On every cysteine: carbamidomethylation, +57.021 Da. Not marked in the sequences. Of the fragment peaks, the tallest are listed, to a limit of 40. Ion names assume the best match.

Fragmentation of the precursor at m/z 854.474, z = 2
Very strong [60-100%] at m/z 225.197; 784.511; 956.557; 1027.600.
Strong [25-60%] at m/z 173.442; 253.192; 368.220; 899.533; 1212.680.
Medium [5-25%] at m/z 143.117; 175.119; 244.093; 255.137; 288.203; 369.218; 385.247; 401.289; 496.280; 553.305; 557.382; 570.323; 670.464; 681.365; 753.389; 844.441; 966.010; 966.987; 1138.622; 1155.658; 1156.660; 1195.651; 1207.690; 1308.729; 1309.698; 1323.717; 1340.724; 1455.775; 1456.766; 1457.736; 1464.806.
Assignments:
y1 +R: 175.119
y2 +L: 288.203
y3 +L: 401.289
y5 +GV: 557.382
y6 +I: 670.464
y7 +N: 784.511
y8 +D: 899.533
y9 +G: 956.557
y10 +A: 1027.600
y11 +Q: 1155.658
y12 +G: 1212.680
y13 +Q: 1340.724
y14 +D: 1455.775
b2 +[Delta:H(2)C(2)]-LL: 253.192
b3 +D: 368.220
b4 +Q: 496.280
b5 +G: 553.305
b6 +Q: 681.365
y11-NH3: 1138.622
y12-NH3: 1195.651
y13-NH3: 1323.717
a2: 225.197
DQ internal: 244.093
y11 iso1: 1156.660
Peptide: [Delta:H(2)C(2)]-LLDQGQAGDNIGVLLR (85%); none of these (15%)
Mods: an acetaldehyde adduct on the N-terminus; Backbone bonds with an ion: 13 of 15; From protein: Elongation factor Tu (tuf, Q8R603); Protein positions: 265-280; Taxon: Fusobacterium nucleatum

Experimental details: Species of origin: Fusobacterium nucleatum subsp. nucleatum ATCC 23726. Sample details: strain: ATCC 23726. Proteins were digested with trypsin. Mass spectrometer: Orbitrap Fusion. Fragmentation method: HCD.